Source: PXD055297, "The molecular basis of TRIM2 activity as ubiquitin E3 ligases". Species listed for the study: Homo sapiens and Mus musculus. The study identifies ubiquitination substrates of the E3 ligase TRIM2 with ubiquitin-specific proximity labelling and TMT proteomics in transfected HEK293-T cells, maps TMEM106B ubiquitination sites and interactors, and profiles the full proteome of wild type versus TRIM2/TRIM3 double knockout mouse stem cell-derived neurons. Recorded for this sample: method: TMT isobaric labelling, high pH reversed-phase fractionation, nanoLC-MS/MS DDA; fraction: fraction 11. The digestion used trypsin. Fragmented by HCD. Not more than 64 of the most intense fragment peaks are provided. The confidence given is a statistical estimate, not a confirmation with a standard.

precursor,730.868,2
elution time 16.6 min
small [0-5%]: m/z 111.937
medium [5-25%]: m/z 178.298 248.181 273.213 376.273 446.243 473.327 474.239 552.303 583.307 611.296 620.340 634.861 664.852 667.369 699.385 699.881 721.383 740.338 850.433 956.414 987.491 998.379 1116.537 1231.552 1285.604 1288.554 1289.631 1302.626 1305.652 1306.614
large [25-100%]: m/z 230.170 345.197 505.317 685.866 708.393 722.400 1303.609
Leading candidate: [TMT6plex]-DEHETDEK[TMT6plex]
Match confidence: confident
Also possible: none
Calculated monoisotopic mass: 1459.7196 Da; Intensity explained: 42%; Protein match: U2 snRNP-associated SURP motif-containing protein (U2surp, Q6NV83); Position in protein: 146-153; Species: Mus musculus; Observed mass: 1459.721 Da; Residues whose order the peaks leave open: none
Annotated peaks: 230.170 intact tag, 345.197 b1, 376.273 y1, 446.243 a2, 474.239 b2, 505.317 y2, 583.307 a3, 611.296 b3, 620.340 y3, 721.383 y4, 740.338 b4, 850.433 y5, 956.414 b6, 987.491 y6, 1116.537 y7